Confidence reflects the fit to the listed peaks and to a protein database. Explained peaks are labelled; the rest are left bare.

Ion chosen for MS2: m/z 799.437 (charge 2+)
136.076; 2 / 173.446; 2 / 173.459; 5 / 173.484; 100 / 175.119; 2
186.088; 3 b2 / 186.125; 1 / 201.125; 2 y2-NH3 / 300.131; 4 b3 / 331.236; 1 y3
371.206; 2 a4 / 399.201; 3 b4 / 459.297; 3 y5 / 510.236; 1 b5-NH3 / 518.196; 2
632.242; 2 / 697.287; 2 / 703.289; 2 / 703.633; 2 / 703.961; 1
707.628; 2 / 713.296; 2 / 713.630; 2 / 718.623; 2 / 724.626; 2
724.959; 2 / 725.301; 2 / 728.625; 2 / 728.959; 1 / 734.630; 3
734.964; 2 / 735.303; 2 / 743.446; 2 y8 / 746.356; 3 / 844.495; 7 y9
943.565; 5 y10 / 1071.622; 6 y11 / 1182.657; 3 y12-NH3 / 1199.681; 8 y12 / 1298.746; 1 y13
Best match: GQNVQQVTNAVGALAK (99%)
Formula: C67H116N22O23 | Theoretical neutral mass: 1596.8584 Da | Matched intensity: 25% | Order not fixed by the main ion series: G1-Q2, N9-V11, G12-A13, L14-K16

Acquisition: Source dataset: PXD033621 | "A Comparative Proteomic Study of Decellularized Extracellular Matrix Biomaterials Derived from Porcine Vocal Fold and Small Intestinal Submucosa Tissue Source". The sample was sourced from Sus scrofa. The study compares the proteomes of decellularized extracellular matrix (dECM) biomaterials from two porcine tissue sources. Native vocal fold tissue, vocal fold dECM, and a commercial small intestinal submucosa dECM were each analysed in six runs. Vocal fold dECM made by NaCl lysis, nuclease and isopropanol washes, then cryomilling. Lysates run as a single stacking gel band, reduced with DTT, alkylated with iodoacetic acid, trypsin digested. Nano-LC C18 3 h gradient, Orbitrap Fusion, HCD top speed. Experimental condition: material: vocal fold; treatment: decellularized. Cleaved with trypsin. Instrument of acquisition: Orbitrap Fusion.